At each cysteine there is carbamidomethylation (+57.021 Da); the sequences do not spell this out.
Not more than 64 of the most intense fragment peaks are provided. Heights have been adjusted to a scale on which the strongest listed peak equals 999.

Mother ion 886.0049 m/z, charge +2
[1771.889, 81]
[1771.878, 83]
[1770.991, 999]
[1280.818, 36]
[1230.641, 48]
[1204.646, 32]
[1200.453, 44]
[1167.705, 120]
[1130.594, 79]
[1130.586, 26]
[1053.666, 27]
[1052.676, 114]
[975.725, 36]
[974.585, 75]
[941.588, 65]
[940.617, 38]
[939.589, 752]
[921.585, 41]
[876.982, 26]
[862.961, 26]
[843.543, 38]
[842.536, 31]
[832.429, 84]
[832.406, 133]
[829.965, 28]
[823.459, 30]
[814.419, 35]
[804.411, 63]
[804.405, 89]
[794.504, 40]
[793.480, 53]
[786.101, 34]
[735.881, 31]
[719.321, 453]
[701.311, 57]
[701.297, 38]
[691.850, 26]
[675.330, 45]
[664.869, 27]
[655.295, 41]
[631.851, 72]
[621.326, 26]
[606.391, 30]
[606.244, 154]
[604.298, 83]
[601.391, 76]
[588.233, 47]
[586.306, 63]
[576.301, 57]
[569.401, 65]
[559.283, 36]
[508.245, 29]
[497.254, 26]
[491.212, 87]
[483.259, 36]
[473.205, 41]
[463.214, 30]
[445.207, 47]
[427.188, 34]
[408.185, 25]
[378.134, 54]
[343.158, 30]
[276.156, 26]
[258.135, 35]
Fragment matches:
473.205	b(4)-H2O+
491.212	b(4)+
569.401	y(5)+
576.301	a(5)+
604.298	b(5)+
701.311	b(6)-H2O+
719.321	b(6)+
804.411	a(7)+
832.406	b(7)+
842.536	y(8)+
876.982	parent-H2O++
921.585	y(9)-H2O+
939.589	y(9)+
1052.676	y(10)+
1167.705	y(11)+
1770.991	parent+
First choice: IN(deam)DFLDIPTATPLIVK
Chance of being right: 0.80

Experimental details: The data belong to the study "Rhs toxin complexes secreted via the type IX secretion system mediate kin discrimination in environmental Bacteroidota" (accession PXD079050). Species of origin: Chryseobacterium nematophagum. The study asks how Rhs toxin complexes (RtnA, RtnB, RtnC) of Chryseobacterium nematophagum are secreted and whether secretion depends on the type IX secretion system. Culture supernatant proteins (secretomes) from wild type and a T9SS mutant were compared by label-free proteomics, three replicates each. Conditions of this sample: material: culture supernatant (secreted proteins); time: overnight culture; extract: TCA precipitation. The protease used was trypsin. Instrument | timsTOF HT.